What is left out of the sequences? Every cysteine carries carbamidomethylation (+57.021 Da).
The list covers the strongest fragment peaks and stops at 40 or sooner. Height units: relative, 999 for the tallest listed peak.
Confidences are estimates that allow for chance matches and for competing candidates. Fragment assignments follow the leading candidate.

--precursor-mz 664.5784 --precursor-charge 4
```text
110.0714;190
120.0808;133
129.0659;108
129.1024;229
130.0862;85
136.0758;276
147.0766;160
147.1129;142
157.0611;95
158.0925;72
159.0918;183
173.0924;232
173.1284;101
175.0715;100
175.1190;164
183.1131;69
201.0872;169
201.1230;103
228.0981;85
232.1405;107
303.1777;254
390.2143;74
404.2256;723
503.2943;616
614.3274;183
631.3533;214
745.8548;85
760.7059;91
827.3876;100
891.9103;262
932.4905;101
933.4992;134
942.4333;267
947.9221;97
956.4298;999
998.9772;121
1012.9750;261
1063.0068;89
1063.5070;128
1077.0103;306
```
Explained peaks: {"147.11": "y1 +K", "157.06": "b1 +(+27.99)-Q", "228.10": "b2 +A", "891.91": "b15²⁺", "1012.98": "b17²⁺ +IE", "129.10": "y1-H2O", "130.09": "y1-NH3", "129.07": "a1", "136.08": "Y immonium"}
Shortlist:
1) (+27.99)-QAPGPARDYSQYYRTIEELQNK	35%
Measured neutral mass: 2654.284 Da

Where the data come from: Sampled organism(s): Homo sapiens. Digestion of the proteins employed trypsin. Spectrometer: Q Exactive HF.